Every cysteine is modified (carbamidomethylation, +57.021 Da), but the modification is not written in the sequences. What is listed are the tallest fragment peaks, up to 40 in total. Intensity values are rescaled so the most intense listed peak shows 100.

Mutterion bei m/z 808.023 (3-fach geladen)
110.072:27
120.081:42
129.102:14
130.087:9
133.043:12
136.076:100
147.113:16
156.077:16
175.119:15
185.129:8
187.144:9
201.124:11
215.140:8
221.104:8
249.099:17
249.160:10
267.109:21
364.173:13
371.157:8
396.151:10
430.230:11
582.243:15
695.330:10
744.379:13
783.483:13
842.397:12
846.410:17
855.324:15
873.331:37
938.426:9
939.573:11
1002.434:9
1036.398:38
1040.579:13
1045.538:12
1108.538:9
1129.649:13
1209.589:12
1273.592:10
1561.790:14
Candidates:
* EHEAGYDAYITGLCFLAM[Oxidation]HAH (0.99)
PTMs: oxidation on M18 | Monoisotopic mass: 2421.0518 Da | Explained intensity: 69% | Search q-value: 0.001 | Observed mass: 2421.047 Da | Cleavage: one end was not made by the enzyme
Ion assignments: 136.076 -> Imm-Y; 120.081 -> Imm-F; 1036.398 -> b9; 873.331 -> b8; 110.072 -> Imm-H; 267.109 -> b2; 249.099 -> b2-H2O; 156.077 -> y1; 855.324 -> b8-H2O; 582.243 -> y5; 364.173 -> y3; 842.397 -> y7; 133.043 -> Imm-C(cam); 1209.589 -> y11-CH4SO; 396.151 -> b3; 1273.592 -> y11; 695.330 -> y6; 938.426 -> y8-CH4SO; 187.144 -> internal IT-CO; 1002.434 -> y8; 1108.538 -> y10-CH4SO; 215.140 -> internal IT; 185.129 -> internal LA

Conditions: Organisms in this study: Spodoptera frugiperda and Trichoplusia ni. Experimental condition: strain: Sf21; material: cells; extract: tryptic peptides, high pH reversed-phase prefractionated; method: MaxQuant Andromeda peak list, HCD FTMS. The proteins were cleaved with trypsin. Processing: isotope clusters collapsed and converted to charge 1; other peaks left as measured.